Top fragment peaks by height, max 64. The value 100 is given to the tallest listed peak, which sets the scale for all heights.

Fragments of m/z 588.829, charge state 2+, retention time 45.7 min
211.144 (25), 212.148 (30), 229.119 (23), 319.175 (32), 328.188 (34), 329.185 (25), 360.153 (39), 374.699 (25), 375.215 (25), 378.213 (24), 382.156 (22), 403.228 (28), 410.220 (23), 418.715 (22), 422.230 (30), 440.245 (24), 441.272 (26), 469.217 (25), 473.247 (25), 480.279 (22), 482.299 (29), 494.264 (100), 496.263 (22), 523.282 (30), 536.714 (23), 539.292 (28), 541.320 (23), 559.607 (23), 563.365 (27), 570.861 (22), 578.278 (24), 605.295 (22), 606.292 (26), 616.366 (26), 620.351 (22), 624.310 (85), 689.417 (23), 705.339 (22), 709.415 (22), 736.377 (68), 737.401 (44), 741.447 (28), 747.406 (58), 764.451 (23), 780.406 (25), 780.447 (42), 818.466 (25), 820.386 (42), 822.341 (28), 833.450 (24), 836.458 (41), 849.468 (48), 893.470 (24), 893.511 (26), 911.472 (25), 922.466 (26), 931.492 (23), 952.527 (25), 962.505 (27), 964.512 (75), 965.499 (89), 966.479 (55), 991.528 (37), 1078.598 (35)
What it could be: {"VIDLLEPYSK": 0.99}
PTMs: none | Molecular formula: C55H89N11O17 | Calculated monoisotopic mass: 1175.6438 Da | Share of listed intensity explained: 21% | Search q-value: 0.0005 | Protein's organism: Phocaeicola dorei | Observed mass: 1175.643 Da
Matched peaks:
  328.19 b3
  441.27 b4
  494.26 y4
  539.29 y9²⁺
  605.30 y5-H2O
  736.38 y6
  780.45 b7
  849.47 y7
  964.51 y8

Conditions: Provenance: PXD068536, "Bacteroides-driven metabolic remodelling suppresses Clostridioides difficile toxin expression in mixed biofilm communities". Organism: Phocaeicola dorei CL02T00C15. The sample: strain: CL02T00C15; medium: SAB+ broth. For digestion, trypsin was used. MS instrument: timsTOF Pro.